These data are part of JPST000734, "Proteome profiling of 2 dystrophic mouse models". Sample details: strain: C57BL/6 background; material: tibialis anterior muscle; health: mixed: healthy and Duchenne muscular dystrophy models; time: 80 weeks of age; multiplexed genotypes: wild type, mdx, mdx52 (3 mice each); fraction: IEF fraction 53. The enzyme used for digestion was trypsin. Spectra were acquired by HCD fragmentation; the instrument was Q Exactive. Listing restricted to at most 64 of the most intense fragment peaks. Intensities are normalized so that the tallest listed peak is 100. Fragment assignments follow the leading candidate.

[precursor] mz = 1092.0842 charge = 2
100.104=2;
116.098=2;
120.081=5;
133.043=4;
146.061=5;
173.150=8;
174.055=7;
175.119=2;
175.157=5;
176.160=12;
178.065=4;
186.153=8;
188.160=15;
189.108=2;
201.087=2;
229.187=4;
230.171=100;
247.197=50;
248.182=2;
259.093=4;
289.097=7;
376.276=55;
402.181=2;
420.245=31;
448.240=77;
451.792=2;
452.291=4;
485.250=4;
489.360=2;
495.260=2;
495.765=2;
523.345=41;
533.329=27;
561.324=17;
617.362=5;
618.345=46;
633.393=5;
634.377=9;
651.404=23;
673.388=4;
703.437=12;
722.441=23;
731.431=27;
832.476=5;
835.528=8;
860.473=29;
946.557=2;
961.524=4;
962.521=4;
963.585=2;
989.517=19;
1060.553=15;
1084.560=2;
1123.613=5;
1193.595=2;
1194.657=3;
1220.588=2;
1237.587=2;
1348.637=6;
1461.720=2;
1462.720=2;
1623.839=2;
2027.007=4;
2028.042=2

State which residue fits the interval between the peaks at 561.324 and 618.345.
The gap amounts to 57.021; the matching residue is glycine (G) at residue mass 57.021.

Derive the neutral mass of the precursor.
2182.154 Da = 2 × (m/z − 1.00728).

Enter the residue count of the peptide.
It contains 14 residues.

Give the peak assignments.
* 376.276 = y(1)
* 523.345 = y(2)
* 651.404 = y(3)
* 722.441 = y(4)
* 835.528 = y(5)
* 963.585 = y(6)
* 1123.613 = y(7)
* 1194.657 = y(8)
* 448.240 = b(1)
* 561.324 = b(2)
* 618.345 = b(3)
* 731.431 = b(4)
* 860.473 = b(5)
* 989.517 = b(6)
* 1060.553 = b(7)
* 1220.588 = b(8)
* 1348.637 = b(9)
* 1461.720 = b(10)
* 633.393 = y(3)-H2O
* 634.377 = y(3)-NH3
* 946.557 = y(6)-NH3
* 420.245 = a(1)
* 533.329 = a(2)
* 703.437 = a(4)
* 832.476 = a(5)
* 961.524 = a(6)
* 201.087 = int EA
* 259.093 = int EE
* 289.097 = int C[+57.0215]Q
* 402.181 = int C[+57.0215]QL
* 120.081 = immonium F
* 133.043 = immonium C(cam)
* 230.171 = cleaved tag
* 962.521 = a(6) 13C
* 1462.720 = b(10) 13C

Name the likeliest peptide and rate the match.
* [+229.1629]-W[+31.9898]LGLEEAC[+57.0215]QLAQFK[+229.1629]: high

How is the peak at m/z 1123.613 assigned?
At m/z 1123.613 the ion is y(7), which denotes the last 7 residues (CQLAQFK), charge 1+.